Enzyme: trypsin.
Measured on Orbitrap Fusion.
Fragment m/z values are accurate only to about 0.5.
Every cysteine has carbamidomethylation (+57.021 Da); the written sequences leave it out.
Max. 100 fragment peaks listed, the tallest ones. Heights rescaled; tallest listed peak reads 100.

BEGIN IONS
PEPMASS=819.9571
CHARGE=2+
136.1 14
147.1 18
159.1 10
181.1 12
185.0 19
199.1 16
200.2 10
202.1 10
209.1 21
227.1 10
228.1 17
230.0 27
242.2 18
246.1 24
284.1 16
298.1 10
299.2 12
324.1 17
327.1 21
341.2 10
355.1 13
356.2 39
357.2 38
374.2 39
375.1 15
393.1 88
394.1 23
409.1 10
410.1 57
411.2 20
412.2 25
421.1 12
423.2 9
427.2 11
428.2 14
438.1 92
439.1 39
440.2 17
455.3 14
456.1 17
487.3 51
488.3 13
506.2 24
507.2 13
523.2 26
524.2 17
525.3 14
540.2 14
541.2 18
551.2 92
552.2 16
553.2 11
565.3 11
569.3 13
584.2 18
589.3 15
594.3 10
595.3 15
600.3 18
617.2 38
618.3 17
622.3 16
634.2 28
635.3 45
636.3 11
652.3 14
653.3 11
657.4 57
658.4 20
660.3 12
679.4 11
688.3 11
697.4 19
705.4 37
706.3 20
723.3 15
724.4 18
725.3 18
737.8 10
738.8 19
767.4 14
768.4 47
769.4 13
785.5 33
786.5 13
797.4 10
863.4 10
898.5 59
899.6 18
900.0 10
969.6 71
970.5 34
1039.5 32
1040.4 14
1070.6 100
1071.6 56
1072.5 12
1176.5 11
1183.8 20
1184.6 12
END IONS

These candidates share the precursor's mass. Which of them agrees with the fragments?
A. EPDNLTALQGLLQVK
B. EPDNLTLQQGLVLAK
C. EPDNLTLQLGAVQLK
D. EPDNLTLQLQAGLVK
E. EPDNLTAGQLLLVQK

The answer is A.

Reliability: 99%
Fragment annotation:
1070.6: y(10)+
438.1: b(4)-H2O+
551.2: b(5)-H2O+
393.1: y(7)++
969.6: y(9)+
898.5: y(8)+
657.4: y(6)+
1071.6: y(10)+ M+1
487.3: y(4)+
374.2: y(3)+
356.2: y(3)-H2O+
970.5: y(9)+ M+1
785.5: y(7)+
1039.5: b(10)+
246.1: y(2)+
209.1: b(2)-H2O+
658.4: y(6)+ M+1
1183.8: y(11)+
600.3: y(5)+
541.2: a(5)+
899.6: y(8)+ M+1
147.1: y(1)+
228.1: y(2)-H2O+
324.1: b(3)-H2O+
456.1: b(4)+
199.1: a(2)+
723.3: b(7)-H2O+
1040.4: b(10)+ M+1
652.3: b(6)-H2O+
428.2: a(4)+
786.5: y(7)+ M+1
569.3: b(5)+
488.3: y(4)+ M+1
1184.6: y(11)+ M+1
227.1: b(2)+